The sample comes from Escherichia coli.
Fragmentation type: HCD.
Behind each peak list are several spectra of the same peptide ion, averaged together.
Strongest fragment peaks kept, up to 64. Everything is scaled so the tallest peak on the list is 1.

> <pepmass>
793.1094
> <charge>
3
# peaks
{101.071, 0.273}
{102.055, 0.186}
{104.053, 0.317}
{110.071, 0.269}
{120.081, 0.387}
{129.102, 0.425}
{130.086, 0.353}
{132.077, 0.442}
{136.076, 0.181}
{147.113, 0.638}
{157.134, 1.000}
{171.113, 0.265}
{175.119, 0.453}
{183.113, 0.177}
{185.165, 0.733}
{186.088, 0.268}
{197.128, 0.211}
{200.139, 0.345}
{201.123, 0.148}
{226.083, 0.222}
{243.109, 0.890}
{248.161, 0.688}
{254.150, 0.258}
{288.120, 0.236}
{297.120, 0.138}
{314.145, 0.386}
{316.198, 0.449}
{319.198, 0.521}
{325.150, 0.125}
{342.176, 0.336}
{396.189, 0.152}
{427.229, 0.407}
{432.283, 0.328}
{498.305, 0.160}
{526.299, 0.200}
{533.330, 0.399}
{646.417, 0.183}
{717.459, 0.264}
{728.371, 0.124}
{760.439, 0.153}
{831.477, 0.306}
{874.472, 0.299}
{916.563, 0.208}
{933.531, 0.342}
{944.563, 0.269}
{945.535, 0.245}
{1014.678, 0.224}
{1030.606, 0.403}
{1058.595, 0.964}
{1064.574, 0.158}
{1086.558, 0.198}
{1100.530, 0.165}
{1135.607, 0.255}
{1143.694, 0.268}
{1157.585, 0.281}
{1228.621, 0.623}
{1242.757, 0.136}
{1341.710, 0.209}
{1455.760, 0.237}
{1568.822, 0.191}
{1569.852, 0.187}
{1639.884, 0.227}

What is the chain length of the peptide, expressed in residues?
Residues: 23.

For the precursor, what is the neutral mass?
2376.306 Da, from (m/z − 1.00728) × 3.

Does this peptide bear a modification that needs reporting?
Affirmative: a sodium ion in place of a proton on E16.

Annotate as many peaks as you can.
157.134: a2
248.161: y2
147.113: y1
1228.621: y12
319.198: y3
129.102: y1-H2O
427.229: b4
533.330: y5
314.145: ANQ internal
130.086: y1-NH3
342.176: NQV internal
432.283: y4
104.053: imm(M)
1157.585: y11
101.071: imm(Q)
717.459: y7
1455.760: y14
1639.884: y16
1341.710: y13
526.299: b5
1086.558: y10
1568.822: y15
646.417: y6
498.305: a5
728.371: y14^2

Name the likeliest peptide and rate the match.
1. LANQVIVALNIAAMSEALTLATK and a sodium ion in place of a proton (+21.982 Da), position not fixed by the fragments (99%)

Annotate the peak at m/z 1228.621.
m/z 1228.621 corresponds to y12, i.e. the last 12 residues (AAMSEALTLATK), charge 1+.